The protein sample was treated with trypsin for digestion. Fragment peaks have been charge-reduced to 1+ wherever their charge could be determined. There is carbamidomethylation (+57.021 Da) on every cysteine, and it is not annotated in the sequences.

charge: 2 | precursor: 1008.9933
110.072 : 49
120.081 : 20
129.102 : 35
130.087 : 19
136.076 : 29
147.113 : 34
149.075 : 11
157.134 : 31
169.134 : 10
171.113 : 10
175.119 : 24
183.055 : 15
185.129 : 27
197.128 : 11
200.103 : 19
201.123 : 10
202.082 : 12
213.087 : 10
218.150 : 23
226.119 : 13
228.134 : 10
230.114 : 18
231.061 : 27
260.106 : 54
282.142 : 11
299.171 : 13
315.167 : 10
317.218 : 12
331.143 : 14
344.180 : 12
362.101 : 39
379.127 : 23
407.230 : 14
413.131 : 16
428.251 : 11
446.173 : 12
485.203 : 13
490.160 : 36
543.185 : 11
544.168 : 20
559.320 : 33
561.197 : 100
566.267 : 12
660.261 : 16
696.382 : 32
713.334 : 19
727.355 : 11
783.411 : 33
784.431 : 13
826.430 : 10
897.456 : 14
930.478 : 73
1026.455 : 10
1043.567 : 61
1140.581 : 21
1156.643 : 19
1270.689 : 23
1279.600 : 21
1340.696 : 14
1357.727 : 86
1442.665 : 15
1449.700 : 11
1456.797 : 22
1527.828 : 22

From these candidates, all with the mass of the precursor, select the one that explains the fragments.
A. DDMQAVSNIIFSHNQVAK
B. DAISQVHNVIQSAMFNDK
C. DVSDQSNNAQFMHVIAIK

A, which is DDMQAVSNIIFSHNQVAK. Matched fragment ions of the b and y series: 18 for A, 1 for B and 1 for C.

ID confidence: very high
Fragment ions: 147.113 (y1), 218.150 (y2), 317.218 (y3), 559.320 (y5), 696.382 (y6), 783.411 (y7), 930.478 (y8), 1043.567 (y9), 1156.643 (y10), 1270.689 (y11), 1357.727 (y12), 1456.797 (y13), 1527.828 (y14), 231.061 (b2), 362.101 (b3), 490.160 (b4), 561.197 (b5), 660.261 (b6), 129.102 (y1-H2O), 130.087 (y1-NH3), 201.123 (y2-NH3), 428.251 (y4-NH3), 1340.696 (y12-NH3), 543.185 (b5-H2O), 544.168 (b5-NH3), 171.113 (AV internal), 200.103 (QA internal), 202.082 (SN internal), 228.134 (NI internal), 260.106 (MQ internal), 299.171 (QAV internal), 315.167 (SNI internal), 331.143 (MQA internal), 446.173 (DMQA internal), 110.072 (imm. H), 120.081 (imm. F)